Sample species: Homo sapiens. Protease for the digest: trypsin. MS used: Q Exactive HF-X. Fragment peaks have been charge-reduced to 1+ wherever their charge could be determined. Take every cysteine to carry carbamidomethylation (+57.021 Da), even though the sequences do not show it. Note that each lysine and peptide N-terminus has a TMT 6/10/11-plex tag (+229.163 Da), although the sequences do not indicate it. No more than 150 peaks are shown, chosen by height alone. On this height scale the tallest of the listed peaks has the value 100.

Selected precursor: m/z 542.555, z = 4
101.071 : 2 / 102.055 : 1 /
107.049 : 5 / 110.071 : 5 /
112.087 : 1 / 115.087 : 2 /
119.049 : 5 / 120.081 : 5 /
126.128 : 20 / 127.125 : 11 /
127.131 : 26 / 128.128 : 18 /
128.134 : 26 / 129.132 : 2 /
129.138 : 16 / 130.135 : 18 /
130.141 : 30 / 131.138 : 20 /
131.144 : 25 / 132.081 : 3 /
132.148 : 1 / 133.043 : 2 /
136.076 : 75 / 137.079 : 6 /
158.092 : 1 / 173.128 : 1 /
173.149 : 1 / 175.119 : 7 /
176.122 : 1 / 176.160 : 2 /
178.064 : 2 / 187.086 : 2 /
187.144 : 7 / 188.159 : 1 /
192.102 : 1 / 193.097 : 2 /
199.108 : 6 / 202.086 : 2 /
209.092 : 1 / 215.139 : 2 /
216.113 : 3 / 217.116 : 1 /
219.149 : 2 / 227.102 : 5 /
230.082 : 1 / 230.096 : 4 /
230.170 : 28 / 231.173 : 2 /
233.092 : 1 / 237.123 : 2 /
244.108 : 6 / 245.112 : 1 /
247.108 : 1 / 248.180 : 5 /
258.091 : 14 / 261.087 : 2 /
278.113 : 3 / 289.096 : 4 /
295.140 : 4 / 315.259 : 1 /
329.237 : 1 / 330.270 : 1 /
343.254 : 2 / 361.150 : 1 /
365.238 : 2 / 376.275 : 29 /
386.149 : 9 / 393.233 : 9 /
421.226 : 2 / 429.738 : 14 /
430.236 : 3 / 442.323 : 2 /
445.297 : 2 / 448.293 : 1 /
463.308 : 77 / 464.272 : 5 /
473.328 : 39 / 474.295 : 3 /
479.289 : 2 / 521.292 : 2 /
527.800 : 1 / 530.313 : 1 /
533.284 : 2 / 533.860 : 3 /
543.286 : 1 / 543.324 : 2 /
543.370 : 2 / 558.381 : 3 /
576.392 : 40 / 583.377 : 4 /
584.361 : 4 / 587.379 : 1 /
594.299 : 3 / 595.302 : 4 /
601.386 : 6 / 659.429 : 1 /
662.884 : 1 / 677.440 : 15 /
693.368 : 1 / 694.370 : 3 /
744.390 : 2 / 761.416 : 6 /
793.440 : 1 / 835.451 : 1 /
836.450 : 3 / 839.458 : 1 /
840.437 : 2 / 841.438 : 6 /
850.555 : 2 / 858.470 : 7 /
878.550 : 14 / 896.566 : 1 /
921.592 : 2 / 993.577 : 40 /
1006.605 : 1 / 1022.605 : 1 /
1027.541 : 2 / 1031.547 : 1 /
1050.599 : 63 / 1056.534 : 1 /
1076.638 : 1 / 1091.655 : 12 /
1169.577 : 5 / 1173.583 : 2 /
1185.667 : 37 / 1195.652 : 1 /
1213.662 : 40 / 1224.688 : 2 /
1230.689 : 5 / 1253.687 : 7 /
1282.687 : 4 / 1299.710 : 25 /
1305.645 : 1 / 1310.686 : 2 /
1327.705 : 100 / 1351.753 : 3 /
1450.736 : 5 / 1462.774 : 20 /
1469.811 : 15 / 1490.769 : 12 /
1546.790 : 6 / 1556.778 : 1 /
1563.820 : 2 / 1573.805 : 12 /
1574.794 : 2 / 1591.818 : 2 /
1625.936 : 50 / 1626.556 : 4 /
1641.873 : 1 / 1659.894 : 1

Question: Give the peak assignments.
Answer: y1 +K (376.275), y2 +S (463.308), y3 +L (576.392), y4 +T (677.440), b1 +Y (393.233), b2 +A (464.272), b3 +G (521.292), b4 +K (878.550), b5 +D (993.577), b6 +G (1050.599), b7 +Y (1213.662), b8 +N (1327.705), b9 +Y (1490.769), b10 +T (1591.818), y2-H2O (445.297), y3-H2O (558.381), y4-H2O (659.429), b7-H2O (1195.652), b8-NH3 (1310.686), b10-H2O (1573.805), a1 (365.238), a4 (850.555), a6 (1022.605), a7 (1185.667), a8 (1299.710), a9 (1462.774), a10 (1563.820), internal TL-CO (187.144), internal TL (215.139), internal YN (278.113), internal GKD (530.313), imm Y (136.076), whole tag (230.170), reporter ion (126.128), reporter ion (127.125), reporter ion (127.131), reporter ion (128.128), reporter ion (128.134), reporter ion (129.132), reporter ion (129.138), reporter ion (130.135), reporter ion (130.141), reporter ion (131.138), reporter ion (131.144), reporter ion M+1 (132.148), imm Y M+1 (137.079), whole tag M+1 (231.173)

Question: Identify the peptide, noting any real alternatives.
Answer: YAGKDGYNYTLSK [high]

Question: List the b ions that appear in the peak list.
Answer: b1, b2, b3, b4, b5, b6, b7, b8, b9 and b10.

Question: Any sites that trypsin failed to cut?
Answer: 1, C-terminal to K4.

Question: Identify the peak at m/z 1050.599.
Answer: m/z 1050.599: b6, the first 6 residues (YAGKDG), charge 1+.